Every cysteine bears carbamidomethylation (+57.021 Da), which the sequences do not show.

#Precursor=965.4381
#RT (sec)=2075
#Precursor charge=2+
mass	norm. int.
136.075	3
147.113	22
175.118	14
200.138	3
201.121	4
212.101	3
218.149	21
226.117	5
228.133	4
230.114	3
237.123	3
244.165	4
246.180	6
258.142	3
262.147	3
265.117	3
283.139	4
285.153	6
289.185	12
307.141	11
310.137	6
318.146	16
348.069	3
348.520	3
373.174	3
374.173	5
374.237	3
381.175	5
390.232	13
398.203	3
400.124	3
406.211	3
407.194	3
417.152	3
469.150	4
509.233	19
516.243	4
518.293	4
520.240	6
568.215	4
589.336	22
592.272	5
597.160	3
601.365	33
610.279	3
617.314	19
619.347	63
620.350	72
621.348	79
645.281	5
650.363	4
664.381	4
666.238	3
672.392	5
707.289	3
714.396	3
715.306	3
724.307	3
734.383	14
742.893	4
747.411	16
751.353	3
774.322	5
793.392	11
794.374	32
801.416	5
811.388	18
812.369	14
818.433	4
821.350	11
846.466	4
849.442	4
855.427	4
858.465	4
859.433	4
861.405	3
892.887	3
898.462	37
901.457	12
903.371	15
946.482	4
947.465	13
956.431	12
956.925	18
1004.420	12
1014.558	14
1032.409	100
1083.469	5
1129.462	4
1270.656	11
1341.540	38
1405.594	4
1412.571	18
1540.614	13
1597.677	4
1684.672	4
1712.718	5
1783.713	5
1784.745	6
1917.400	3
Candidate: RTEEEEEEPPDAQTAAK, confident
Modified residues: none
Chemical formula: C78H124N22O35
Organism: Mus musculus
Residues whose order the peaks leave open: R1-E4, P10-D11
Peaks accounted for: y1+ (147.113), y2+ (218.149), y3+ (289.185), y4+ (390.232), y5+ (518.293), y6+ (589.336), y8+ (801.416), y9+ (898.462), b4+ (516.243), b5+ (645.281), b6+ (774.322), b7+ (903.371), b8+ (1032.409), b9+ (1129.462), b11+ (1341.540), b12+ (1412.571), b13+ (1540.614), b14++ (821.350), b15+ (1712.718), y2-H2O+ (200.138), y2-NH3+ (201.121), a8+ (1004.420), parent-H2O++ (956.431), parent-NH3++ (956.925), int(PPD) (310.137), int(PPDA) (381.175), int(PPDAQ) (509.233), int(PPDAQT) (610.279)

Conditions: The material is from Mus musculus. Conditions of this sample: genotype: wild type. The peptides come from proteins digested with trypsin. Fragment spectra were generated by HCD and measured on Q Exactive Plus.